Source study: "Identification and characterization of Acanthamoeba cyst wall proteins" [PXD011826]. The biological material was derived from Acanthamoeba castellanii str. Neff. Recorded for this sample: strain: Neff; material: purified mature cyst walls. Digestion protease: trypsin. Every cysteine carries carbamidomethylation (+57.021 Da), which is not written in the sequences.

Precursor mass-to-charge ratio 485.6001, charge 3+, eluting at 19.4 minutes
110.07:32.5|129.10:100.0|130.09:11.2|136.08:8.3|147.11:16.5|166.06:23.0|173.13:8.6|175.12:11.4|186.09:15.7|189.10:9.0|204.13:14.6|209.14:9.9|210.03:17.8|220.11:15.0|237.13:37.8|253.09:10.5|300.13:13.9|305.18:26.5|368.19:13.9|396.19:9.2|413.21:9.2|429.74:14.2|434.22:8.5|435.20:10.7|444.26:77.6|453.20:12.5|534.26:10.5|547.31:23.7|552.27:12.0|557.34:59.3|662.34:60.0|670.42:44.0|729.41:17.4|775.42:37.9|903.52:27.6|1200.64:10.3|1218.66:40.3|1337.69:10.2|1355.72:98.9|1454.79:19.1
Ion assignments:
y1 +K: 147.11
y2 +G: 204.13
y3 +T: 305.18
y4 +E: 434.22
y5 +L: 547.31
y6 +D: 662.34
y7 +I: 775.42
y8 +K: 903.52
y11 +DTV: 1218.66
y12 +H: 1355.72
b2 +VH: 237.13
b5 +DTV: 552.27
y1-H2O: 129.10
y1-NH3: 130.09
y11-H2O: 1200.64
y12-H2O: 1337.69
b4-H2O: 435.20
b5-H2O: 534.26
a2: 209.14
precursor: 1454.79
internal HD: 253.09
H immonium: 110.07
Peptide: VHDTVKIDLETGK, 0.99
Formula: C63H107N17O22 | Monoisotopic mass: 1453.7777 Da | Precursor error: +0.6 ppm | Intensity explained: 62% | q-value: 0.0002 | Protein: 40S ribosomal protein S4 (ACA1_097000, L8GJ32) | Taxon: Acanthamoeba castellanii | Precursor neutral mass: 1453.778 Da | Order not fixed by the main ion series: D3-V5
Probably co-isolated: GGGQIIPTAR, 2+, precursor 485.28. Ions: y1 175.12, b4 300.13, b5 413.21, y4 444.26, y5 557.34, y6 670.42